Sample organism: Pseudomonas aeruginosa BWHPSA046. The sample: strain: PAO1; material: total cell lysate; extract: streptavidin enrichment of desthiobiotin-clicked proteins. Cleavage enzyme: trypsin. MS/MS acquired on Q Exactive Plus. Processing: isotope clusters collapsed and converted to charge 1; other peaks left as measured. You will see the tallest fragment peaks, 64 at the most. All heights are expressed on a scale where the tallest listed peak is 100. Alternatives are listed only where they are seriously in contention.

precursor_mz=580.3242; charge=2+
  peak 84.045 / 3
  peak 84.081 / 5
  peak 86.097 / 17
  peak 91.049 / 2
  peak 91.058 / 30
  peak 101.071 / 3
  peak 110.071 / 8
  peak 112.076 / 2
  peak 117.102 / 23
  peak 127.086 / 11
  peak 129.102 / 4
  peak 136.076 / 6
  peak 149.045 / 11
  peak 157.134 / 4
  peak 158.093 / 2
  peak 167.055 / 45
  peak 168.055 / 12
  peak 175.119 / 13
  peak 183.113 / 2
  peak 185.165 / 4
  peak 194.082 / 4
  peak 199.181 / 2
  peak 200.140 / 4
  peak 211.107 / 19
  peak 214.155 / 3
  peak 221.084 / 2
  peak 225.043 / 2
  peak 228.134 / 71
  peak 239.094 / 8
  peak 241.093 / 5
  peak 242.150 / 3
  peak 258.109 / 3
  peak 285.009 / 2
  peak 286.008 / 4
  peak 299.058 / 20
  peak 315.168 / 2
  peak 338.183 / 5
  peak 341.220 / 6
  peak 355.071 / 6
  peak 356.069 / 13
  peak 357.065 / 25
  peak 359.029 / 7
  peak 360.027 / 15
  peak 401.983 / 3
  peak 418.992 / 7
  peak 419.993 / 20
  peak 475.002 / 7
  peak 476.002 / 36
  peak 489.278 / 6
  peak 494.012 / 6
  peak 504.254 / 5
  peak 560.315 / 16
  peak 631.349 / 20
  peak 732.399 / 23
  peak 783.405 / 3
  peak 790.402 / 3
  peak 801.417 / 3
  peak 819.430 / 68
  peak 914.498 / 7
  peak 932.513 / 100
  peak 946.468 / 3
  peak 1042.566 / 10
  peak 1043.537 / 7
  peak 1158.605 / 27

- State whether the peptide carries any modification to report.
  No reportable modification.

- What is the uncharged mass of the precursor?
  1158.634 Da, from (m/z − 1.00728) × 2.

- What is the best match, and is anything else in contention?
  VQLSTAASNLR (prob. 99%)

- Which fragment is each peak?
  immonium Q-NH3 at 84.045; immonium L/I at 86.097; immonium Q at 101.071; y1-NH3 at 158.093; y1 at 175.119; a2 at 200.140; b2-NH3 at 211.107; internal QL-CO at 214.155; b2 at 228.134; internal QL at 242.150; internal SNL at 315.168; b3 at 341.220; y4 at 489.278; y5 at 560.315; y6 at 631.349; y7 at 732.399; y8-H2O at 801.417; y8 at 819.430; y9-H2O at 914.498; y9 at 932.513; y10-H2O at 1042.566; y10-NH3 at 1043.537